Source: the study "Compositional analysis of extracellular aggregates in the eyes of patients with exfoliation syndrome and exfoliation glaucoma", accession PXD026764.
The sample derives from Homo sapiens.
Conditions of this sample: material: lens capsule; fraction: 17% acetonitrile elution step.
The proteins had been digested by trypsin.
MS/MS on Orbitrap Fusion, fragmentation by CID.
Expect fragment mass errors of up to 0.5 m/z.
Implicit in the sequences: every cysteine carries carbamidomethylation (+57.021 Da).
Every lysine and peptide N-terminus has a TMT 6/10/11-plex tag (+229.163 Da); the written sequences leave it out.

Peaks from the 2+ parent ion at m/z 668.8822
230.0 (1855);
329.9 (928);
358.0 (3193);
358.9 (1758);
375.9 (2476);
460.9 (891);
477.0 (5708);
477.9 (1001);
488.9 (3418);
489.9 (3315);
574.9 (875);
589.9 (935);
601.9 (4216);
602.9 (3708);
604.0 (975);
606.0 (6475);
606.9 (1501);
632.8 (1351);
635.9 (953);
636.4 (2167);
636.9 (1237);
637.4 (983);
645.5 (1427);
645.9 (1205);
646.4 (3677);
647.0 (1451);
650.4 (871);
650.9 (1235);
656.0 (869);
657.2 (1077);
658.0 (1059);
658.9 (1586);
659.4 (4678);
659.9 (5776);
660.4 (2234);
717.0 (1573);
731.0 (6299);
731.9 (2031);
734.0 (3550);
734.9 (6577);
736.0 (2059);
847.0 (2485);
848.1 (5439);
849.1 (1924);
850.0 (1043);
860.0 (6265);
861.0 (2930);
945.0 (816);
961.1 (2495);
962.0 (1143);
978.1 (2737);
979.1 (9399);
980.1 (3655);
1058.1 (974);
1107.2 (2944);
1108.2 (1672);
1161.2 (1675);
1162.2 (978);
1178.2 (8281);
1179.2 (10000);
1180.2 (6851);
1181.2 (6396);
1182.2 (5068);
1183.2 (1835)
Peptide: QMIQ[Deamidated]ETK, 0.65 / Q[Deamidated]MIQETK, 0.30
The peaks do not settle the modification site.
From protein: Laminin subunit alpha-5 (LAMA5, O15230); Position in protein: 2849-2855; Taxon: Homo sapiens; Precursor neutral mass: 1335.750 Da
Peak identities (best match):
m/z 979.1: y(6)
m/z 734.9: y(4)
m/z 606.0: y(3)
m/z 731.0: b(4)
m/z 860.0: b(5)
m/z 477.0: y(2)
m/z 848.1: y(5)
m/z 659.4: prec-H2O++
m/z 601.9: b(3)
m/z 980.1: y(6) 13C
m/z 488.9: b(2)
m/z 358.0: b(1) or y(1)-H2O
m/z 861.0: b(5) 13C
m/z 961.1: b(6)
m/z 375.9: y(1)
m/z 736.0: y(4) 13C
m/z 731.9: b(4) 13C
m/z 849.1: y(5) 13C
m/z 717.0: y(4)-H2O
m/z 606.9: y(3) 13C
m/z 962.0: b(6) 13C
m/z 477.9: y(2) 13C
m/z 329.9: a(1)
m/z 460.9: a(2)